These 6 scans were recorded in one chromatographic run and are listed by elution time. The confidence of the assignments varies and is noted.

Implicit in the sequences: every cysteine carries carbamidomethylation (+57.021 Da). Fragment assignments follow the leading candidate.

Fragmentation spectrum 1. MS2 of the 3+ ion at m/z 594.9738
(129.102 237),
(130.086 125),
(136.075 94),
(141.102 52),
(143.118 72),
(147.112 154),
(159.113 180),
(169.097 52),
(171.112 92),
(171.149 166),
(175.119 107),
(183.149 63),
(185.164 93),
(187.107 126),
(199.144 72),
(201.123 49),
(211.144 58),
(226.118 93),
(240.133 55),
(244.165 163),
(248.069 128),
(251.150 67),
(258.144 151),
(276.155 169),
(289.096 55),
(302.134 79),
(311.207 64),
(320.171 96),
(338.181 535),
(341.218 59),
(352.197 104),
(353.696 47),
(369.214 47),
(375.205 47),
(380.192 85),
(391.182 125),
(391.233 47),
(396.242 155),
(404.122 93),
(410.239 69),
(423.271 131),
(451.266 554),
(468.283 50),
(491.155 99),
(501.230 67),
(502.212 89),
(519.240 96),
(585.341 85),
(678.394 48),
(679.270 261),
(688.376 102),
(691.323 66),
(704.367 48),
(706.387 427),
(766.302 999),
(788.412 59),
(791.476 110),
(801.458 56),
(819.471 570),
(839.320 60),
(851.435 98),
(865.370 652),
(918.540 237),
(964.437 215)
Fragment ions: 143.118 (GI-CO internal), 159.113 (VS-CO internal), 169.097 (VS-H2O internal), 171.112 (GI internal), 171.149 (VV-CO internal), 175.119 (y1), 187.107 (VS internal), 199.144 (VV internal), 248.069 (SC internal), 289.096 (CQ internal), 320.171 (THV-H2O internal), 338.181 (THV internal), 352.197 (b3), 353.696 (b7^2+), 369.214 (PTGI internal), 410.239 (b8^2+), 423.271 (a4), 451.266 (b4), 468.283 (PTGIV internal), 678.394 (a7), 688.376 (b7-H2O), 706.387 (b7), 791.476 (a8), 801.458 (b8-H2O), 819.471 (b8), 918.540 (b9)
Sequence: ITHVPTGIVVSCQSER
P(correct): 75%
Not ruled out: none

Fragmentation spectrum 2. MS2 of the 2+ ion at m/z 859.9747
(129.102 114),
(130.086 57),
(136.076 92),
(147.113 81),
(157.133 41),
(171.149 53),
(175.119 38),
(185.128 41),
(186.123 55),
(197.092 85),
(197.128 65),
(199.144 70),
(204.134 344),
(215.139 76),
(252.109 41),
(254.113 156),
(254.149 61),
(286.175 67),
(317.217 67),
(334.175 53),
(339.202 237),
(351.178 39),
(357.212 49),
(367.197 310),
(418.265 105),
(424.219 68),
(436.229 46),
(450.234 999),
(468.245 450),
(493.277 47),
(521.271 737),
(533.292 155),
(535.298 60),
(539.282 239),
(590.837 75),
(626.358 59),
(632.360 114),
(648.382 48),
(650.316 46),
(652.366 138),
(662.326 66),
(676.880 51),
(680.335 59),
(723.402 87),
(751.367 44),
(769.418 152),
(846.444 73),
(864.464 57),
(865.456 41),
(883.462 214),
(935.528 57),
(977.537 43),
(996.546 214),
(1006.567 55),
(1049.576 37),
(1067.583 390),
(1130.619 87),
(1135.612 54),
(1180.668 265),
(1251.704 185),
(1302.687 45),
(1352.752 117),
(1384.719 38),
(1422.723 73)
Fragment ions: 129.102 (y1-H2O), 130.086 (y1-NH3), 147.113 (y1), 157.133 (AL-CO internal), 185.128 (AL internal), 186.123 (y2-H2O), 197.092 (b2), 197.128 (LT-H2O internal), 204.134 (y2), 215.139 (LT internal), 252.109 (NH internal), 254.113 (b3), 286.175 (LTA internal), 317.217 (y3), 339.202 (a4), 351.178 (NHV internal), 357.212 (TALA internal), 367.197 (b4), 418.265 (y4), 436.229 (AINH internal), 450.234 (b5-H2O), 468.245 (b5), 521.271 (b6-H2O), 533.292 (y5), 539.282 (b6), 590.837 (y11^2+), 626.358 (y12^2+), 632.360 (y6), 652.366 (b7), 676.880 (y13^2+), 723.402 (b8), 769.418 (y7), 865.456 (y8-H2O), 883.462 (y8), 996.546 (y9), 1049.576 (y10-H2O), 1067.583 (y10), 1180.668 (y11), 1251.704 (y12), 1352.752 (y13), 1384.719 (b14-H2O)
Sequence: VN[Ammonia-loss]GLTALAINHVDTIGK
P(correct): 75%
Not ruled out: none

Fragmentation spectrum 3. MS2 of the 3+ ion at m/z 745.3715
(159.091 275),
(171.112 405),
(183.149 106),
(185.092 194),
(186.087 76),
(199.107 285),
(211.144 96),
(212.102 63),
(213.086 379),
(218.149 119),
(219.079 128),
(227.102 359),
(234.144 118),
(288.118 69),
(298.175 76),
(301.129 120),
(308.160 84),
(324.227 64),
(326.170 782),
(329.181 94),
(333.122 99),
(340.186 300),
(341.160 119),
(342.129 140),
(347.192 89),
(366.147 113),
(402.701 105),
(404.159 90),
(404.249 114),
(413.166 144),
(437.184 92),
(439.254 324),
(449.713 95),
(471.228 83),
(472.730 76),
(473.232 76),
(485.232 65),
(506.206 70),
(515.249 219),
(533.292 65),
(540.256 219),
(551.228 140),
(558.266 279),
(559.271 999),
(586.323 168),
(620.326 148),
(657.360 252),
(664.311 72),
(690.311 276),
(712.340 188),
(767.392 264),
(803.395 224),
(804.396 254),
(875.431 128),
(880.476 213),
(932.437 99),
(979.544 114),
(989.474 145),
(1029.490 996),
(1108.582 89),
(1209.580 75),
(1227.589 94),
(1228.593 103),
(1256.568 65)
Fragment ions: -
Sequence: unassigned

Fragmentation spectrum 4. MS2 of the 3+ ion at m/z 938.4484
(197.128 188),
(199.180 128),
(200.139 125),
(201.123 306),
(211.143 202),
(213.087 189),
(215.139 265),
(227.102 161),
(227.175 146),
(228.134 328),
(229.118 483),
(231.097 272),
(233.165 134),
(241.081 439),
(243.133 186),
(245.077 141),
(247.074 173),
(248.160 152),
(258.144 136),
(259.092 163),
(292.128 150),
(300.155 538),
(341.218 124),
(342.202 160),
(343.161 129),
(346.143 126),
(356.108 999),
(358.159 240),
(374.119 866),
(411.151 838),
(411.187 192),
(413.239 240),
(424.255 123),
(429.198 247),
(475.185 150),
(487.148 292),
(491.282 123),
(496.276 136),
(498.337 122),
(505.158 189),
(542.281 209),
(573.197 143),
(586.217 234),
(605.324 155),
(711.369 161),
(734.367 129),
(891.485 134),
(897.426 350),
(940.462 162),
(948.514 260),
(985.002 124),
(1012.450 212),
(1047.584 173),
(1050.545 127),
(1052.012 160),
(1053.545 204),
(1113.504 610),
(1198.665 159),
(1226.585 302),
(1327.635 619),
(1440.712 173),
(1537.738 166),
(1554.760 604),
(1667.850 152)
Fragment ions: 197.128 (LT-H2O internal), 199.180 (LI-CO internal), 200.139 (IN-CO internal), 201.123 (VE-CO internal), 215.139 (LT internal), 227.175 (LI internal), 228.134 (IN internal), 229.118 (VE internal), 231.097 (a2), 241.081 (b2-H2O), 243.133 (EI internal), 245.077 (ED internal), 247.074 (DM internal), 258.144 (y2-H2O), 259.092 (b2), 300.155 (IAD internal), 341.218 (LIN internal), 342.202 (VEI internal), 346.143 (DMV internal), 356.108 (b3-H2O), 374.119 (b3), 413.239 (VEIA internal), 429.198 (EIAD internal), 475.185 (EDMV internal), 487.148 (b4-H2O), 491.282 (y4), 505.158 (b4), 586.217 (b5-H2O), 605.324 (y5), 734.367 (y6), 897.426 (y7), 1012.450 (y8), 1113.504 (y9), 1226.585 (y10), 1327.635 (y11), 1440.712 (y12), 1537.738 (y13-NH3), 1554.760 (y13), 1667.850 (y14)
Sequence: EEDMVEIADLINLTITDYENSKEK with an M+1 precursor
P(correct): 98%
Not ruled out: none

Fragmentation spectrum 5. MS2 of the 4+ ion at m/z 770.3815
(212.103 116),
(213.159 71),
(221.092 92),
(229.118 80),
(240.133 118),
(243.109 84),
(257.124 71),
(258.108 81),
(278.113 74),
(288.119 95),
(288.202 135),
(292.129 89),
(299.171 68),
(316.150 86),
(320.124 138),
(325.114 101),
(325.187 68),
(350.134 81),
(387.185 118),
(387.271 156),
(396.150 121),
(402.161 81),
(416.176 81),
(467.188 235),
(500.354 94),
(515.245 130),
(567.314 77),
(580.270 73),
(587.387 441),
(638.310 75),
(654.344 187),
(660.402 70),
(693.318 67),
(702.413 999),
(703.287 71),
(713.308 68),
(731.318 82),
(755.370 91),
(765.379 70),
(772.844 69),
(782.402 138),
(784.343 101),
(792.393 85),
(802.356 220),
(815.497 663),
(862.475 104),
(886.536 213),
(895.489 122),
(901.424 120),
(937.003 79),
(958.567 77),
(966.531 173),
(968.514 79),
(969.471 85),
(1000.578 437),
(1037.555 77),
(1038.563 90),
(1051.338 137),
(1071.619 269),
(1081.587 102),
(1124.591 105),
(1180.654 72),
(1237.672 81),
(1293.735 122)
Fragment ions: 213.159 (IV internal), 229.118 (DI internal), 240.133 (b3-H2O), 243.109 (NQ internal), 257.124 (ANA internal), 258.108 (EQ internal), 288.119 (SAE internal), 288.202 (y2), 299.171 (IAN internal), 316.150 (SDI internal), 350.134 (FSD internal), 387.185 (b4), 387.271 (y3), 402.161 (TDNA internal), 416.176 (SAEQ internal), 500.354 (y4), 515.245 (b5), 587.387 (y5), 702.413 (y6), 713.308 (b7-H2O), 731.318 (b7), 784.343 (b8-H2O), 802.356 (b8), 815.497 (y7), 886.536 (y8), 901.424 (b9), 1000.578 (y9), 1071.619 (y10)
Sequence: VSAEQSEAVNQTDNAFSDIANAIDSIVLR with an M+1 precursor
P(correct): 98%
Not ruled out: none

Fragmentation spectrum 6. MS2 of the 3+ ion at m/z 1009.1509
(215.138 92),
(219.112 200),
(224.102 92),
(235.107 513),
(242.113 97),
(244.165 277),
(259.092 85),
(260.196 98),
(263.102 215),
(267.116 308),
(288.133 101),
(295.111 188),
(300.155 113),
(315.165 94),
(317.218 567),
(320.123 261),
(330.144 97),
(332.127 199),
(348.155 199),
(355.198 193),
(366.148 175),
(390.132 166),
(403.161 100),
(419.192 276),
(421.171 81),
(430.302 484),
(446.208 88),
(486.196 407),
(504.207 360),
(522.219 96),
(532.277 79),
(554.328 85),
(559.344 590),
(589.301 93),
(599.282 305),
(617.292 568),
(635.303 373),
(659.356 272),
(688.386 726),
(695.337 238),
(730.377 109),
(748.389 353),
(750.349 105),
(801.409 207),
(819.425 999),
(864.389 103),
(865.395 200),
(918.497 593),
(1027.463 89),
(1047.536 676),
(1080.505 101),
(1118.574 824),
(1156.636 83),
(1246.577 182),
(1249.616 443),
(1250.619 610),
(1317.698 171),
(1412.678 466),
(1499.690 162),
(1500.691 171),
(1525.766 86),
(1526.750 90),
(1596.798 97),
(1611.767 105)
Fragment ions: 215.138 (TI internal), 235.107 (a2), 259.092 (EE internal), 260.196 (y2), 263.102 (b2), 267.116 (YM-CO internal), 295.111 (YM internal), 300.155 (AEV internal), 317.218 (y3), 320.123 (b3), 330.144 (PSY-H2O internal), 332.127 (MAE internal), 348.155 (PSY internal), 366.148 (YMA internal), 390.132 (MEE internal), 403.161 (b4-H2O), 419.192 (PSYA internal), 421.171 (b4), 430.302 (y4), 446.208 (LACT internal), 504.207 (b5-H2O), 522.219 (b5), 532.277 (PSYAL internal), 559.344 (y5), 617.292 (b6-H2O), 635.303 (b6), 688.386 (y6), 695.337 (PSYALY internal), 730.377 (b7-H2O), 748.389 (b7), 801.409 (b8-H2O), 819.425 (b8), 918.497 (y8), 1047.536 (y9), 1080.505 (b10), 1118.574 (y10), 1246.577 (b12-H2O), 1249.616 (y11), 1250.619 (y11 isotope), 1412.678 (y12), 1525.766 (y13), 1596.798 (y14), 1611.767 (b15)
Sequence: DFGTTILACTPSYALYMAEVMEELGIK with an M+2 precursor
P(correct): 99%
Not ruled out: none

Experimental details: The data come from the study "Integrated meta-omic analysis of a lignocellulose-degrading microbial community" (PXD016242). Recorded for this sample: organism: SEM1b microbial consortium (Ruminiclostridium thermocellum, Coprothermobacter proteolyticus, Methanothermobacter thermautotrophicus and others); material: cells from culture; medium: spruce cellulose medium; time: 18 h. The proteins had been digested by trypsin. Instrument: Q Exactive, HCD.